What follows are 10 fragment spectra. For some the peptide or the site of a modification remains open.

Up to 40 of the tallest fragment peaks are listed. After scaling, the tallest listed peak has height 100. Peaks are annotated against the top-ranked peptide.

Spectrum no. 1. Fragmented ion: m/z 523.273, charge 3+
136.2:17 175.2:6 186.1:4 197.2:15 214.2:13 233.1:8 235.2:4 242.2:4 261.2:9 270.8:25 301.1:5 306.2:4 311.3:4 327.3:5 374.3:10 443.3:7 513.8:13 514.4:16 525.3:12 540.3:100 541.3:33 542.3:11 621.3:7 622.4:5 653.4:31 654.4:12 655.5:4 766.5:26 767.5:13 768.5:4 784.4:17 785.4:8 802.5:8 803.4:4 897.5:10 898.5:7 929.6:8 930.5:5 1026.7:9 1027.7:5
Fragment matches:
175.2	y1
306.2	y2
443.3	y3
540.3	y4
270.8	y4^2
653.4	y5
327.3	y5^2
766.5	y6
929.6	y7
1026.7	y8
513.8	y8^2
242.2	b2
802.5	b7
525.3	b5-NH3
621.3	b6-H2O
311.3	b6-H2O^2
784.4	b7-H2O
897.5	b8-H2O
214.2	a2
136.2	imm(Y)
541.3	y4 M+1
654.4	y5 M+1
767.5	y6 M+1
785.4	b7-H2O M+1
803.4	b7 M+1
930.5	y7 M+1
1027.7	y8 M+1
Matches:
1. QLANDPYLLPHMR: 99%
Formula: C70H110N20O19S
Neutral mass: 1566.797 Da

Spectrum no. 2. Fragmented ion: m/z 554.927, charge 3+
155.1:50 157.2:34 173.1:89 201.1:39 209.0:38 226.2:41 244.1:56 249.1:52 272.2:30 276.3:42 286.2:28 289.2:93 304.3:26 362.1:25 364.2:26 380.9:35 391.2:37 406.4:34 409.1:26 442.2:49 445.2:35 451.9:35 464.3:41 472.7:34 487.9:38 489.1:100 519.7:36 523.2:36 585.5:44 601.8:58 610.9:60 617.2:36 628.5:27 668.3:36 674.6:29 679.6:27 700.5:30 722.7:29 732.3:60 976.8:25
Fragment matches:
289.2	y3
617.2	y6
445.2	y9^2
610.9	y12^2
201.1	b2
157.2	y1-H2O
272.2	y3-NH3
722.7	y14-H2O^2
679.6	b13-NH3^2
173.1	a2
489.1	y5 or y10^2
674.6	y7 or y13^2
Matches:
1. AENQN(deam)ESSQGKSIGGR: 65%
2. AEN(deam)QNESSQGKSIGGR: 10%
3. none of these: 25%
The site of the modification is ambiguous.
Neutral mass: 1661.759 Da

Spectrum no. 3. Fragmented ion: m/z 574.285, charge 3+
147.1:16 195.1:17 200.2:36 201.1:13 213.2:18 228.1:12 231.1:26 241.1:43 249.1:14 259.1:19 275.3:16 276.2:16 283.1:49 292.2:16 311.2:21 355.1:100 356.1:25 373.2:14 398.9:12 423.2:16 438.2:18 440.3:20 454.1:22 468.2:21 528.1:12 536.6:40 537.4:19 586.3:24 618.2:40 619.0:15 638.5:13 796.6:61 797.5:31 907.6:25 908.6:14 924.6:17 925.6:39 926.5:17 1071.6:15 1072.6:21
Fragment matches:
147.1	y1
276.2	y2
195.1	y3^2
618.2	y10^2
373.2	b3
355.1	b3-H2O
468.2	b4-H2O
536.6	b9-H2O^2
259.1	y2-NH3 or y4^2
356.1	b3-H2O M+1
Matches:
1. WVSLTPEEFDQLQ(deam)K: 70%
2. WVSLTPEEFDQ(deam)LQK: 15%
3. none of these: 15%
The site of the modification is ambiguous.
Neutral mass: 1719.833 Da

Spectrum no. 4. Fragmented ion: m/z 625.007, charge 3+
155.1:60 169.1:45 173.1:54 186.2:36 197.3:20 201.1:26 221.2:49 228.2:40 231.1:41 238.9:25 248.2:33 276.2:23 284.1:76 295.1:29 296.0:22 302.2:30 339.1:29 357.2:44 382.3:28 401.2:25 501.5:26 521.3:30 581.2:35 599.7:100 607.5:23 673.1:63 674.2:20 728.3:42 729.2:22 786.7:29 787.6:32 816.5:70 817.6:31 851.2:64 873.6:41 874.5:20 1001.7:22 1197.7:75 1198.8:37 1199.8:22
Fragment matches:
521.3	y5
816.5	y8
1001.7	y9
501.5	y9^2
1197.7	y11
599.7	y11^2
673.1	y12^2
786.7	y14^2
851.2	y15^2
173.1	b2
302.2	b3
401.2	b4
155.1	b2-H2O
201.1	y2-NH3 or b4^2
817.6	y8 M+1
1198.8	y11 M+1
Matches:
1. ATEVQFPVK(cam)PVVSSEAK: 60%
2. ATEVQFPVKPVVSSEAK(cam): 10%
3. none of these: 30%
The site of the modification is ambiguous.
Neutral mass: 1871.999 Da

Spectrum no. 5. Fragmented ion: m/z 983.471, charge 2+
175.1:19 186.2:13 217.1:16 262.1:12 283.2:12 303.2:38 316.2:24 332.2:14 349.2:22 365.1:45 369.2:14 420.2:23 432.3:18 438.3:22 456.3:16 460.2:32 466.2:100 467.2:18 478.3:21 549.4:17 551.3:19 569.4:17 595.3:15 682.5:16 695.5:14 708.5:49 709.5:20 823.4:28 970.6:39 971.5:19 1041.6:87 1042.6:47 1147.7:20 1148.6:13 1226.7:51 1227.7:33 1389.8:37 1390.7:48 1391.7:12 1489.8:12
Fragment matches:
175.1	y1
303.2	y2
432.3	y3
595.3	y4
708.5	y5
823.4	y6
970.6	y7
1041.6	y8
1226.7	y9
1389.8	y10
695.5	y10^2
262.1	b3
349.2	b4
478.3	b5
332.2	b4-NH3
460.2	b5-H2O
549.4	a6
709.5	y5 M+1
971.5	y7 M+1
1042.6	y8 M+1
1227.7	y9 M+1
Matches:
1. GGFSEVYK(cam)AFDLYEQR: 75%
2. none of these: 25%
Neutral mass: 1964.927 Da

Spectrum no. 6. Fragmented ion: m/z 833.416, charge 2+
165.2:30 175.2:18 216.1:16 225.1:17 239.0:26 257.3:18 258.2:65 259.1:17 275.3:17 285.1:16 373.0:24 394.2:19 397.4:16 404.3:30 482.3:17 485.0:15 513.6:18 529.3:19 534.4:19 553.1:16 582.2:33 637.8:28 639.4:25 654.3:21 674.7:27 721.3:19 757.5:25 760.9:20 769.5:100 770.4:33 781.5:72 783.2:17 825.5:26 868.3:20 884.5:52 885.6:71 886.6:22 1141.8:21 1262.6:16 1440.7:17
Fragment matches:
275.3	y2
404.3	y3
885.6	y8
1141.8	y11
1440.7	y14
721.3	y14^2
769.5	y15^2
394.2	b4
582.2	b6
781.5	b8
1262.6	b13
257.3	y2-H2O
258.2	y2-NH3
886.6	y8 M+1
Matches:
1. KPPAMGQAPPATN(deam)EQK: 95%
Formula: C71H116N20O24S
Neutral mass: 1664.817 Da

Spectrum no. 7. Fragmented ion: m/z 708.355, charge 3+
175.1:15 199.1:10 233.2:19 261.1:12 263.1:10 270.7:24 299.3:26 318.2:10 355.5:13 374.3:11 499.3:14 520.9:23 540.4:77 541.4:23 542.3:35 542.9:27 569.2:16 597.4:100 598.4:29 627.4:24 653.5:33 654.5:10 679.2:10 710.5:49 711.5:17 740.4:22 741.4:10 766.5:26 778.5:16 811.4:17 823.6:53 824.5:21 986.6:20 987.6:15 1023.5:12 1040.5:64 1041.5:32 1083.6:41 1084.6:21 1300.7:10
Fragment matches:
175.1	y1
597.4	y4
299.3	y4^2
710.5	y5
823.6	y6
986.6	y7
1083.6	y8
542.3	y8^2
263.1	b2
499.3	b4
627.4	b5
740.4	b6
811.4	b7
1040.5	b9
520.9	b9^2
569.2	b10^2
1300.7	b11
1023.5	b9-NH3
598.4	y4 M+1
711.5	y5 M+1
741.4	b6 M+1
824.5	y6 M+1
987.6	y7 M+1
1041.5	b9 M+1
1084.6	y8 M+1
Matches:
1. FDVHQLANDPYLLPH(cam)MR: 40%
2. FDVHQLANDPYLLPHM(cam)R: 30%
3. none of these: 30%
The site of the modification is ambiguous.
Neutral mass: 2122.043 Da

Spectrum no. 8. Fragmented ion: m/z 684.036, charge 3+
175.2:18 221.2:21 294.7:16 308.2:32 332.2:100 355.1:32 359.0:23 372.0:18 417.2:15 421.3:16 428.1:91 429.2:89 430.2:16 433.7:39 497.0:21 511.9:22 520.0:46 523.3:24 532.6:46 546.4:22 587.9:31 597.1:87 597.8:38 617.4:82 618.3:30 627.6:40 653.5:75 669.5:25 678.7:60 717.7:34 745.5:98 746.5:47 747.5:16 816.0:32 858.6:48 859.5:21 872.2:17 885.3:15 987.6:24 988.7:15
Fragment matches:
175.2	y1
417.2	y3
546.4	y4
617.4	y5
745.5	y6
858.6	y7
987.6	y8
872.2	y14^2
627.6	y15^3
308.2	b3
421.3	b4
497.0	b8^2
532.6	b9^2
597.1	b10^2
653.5	b11^2
717.7	b12^2
523.3	b9-H2O^2
587.9	b10-H2O^2
618.3	y5 M+1
746.5	y6 M+1
859.5	y7 M+1
988.7	y8 M+1
Matches:
1. LGHLKK(cam)EEAEIQAELER: 30%
2. LGHLK(cam)KEEAEIQAELER: 30%
3. LGHLKKEE(cam)AEIQAELER: 5%
4. LGHLKKE(cam)EAEIQAELER: 5%
5. none of these: 30%
The site of the modification is ambiguous.
Neutral mass: 2049.086 Da

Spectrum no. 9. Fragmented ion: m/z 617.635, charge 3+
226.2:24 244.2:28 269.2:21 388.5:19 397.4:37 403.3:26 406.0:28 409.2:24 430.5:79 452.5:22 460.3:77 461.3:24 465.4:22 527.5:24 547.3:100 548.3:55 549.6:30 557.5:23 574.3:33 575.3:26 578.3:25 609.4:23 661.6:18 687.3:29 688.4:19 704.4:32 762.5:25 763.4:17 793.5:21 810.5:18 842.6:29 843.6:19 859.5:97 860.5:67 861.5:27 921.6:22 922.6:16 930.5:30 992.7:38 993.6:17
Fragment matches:
244.2	y2
460.3	y4
574.3	y5
762.5	y7
859.5	y8
430.5	y8^2
930.5	y9
609.4	b6
810.5	b8
406.0	b8^2
921.6	b9
992.7	b10
842.6	y8-NH3
793.5	b8-NH3
452.5	b9-H2O^2
226.2	b2 or y2-H2O
843.6	y8-NH3 M+1
860.5	y8 M+1
922.6	b9 M+1
993.6	b10 M+1
Matches:
1. KPPTANNSQ(-nh3)APSTNSEPK: 35%
2. KPPTANN(-nh3)SQAPSTNSEPK: 20%
3. KPPTAN(-nh3)NSQAPSTNSEPK: 15%
4. none of these: 30%
The site of the modification is ambiguous.
Neutral mass: 1849.883 Da

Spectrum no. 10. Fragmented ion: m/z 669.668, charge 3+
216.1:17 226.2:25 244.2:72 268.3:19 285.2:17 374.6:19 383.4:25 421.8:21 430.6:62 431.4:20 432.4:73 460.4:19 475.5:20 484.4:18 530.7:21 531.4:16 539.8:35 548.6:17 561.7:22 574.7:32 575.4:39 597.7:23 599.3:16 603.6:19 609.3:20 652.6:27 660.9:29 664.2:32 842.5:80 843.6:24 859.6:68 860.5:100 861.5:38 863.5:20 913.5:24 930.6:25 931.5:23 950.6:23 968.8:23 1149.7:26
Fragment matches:
244.2	y2
460.4	y4
859.6	y8
430.6	y8^2
930.6	y9
285.2	b2
475.5	b9^2
539.8	b10^2
226.2	y2-H2O
842.5	y8-NH3
913.5	y9-NH3
268.3	b2-NH3
574.7	y5 or b11^2
843.6	y8-NH3 M+1
Matches:
1. RKPPTAN(-nh3)NSQAPSTNSEPK: 35%
2. RKPPTANN(-nh3)SQAPSTNSEPK: 30%
3. none of these: 35%
The site of the modification is ambiguous.
Neutral mass: 2005.982 Da

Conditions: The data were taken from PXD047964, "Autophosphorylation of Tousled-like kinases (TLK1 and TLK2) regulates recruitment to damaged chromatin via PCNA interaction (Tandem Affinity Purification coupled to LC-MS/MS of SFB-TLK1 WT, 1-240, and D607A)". Taxonomy: Homo sapiens. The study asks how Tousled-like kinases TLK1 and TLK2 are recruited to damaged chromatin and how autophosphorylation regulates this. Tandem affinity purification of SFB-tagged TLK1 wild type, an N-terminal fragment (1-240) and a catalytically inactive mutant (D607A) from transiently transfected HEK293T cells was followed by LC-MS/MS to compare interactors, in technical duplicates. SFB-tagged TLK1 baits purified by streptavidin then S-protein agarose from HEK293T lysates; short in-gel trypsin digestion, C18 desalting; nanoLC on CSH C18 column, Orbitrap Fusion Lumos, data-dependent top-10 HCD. Digest: trypsin. Mass spectrometer used: Orbitrap Fusion Lumos. Fragment masses are of low resolution, good to about 0.5 m/z.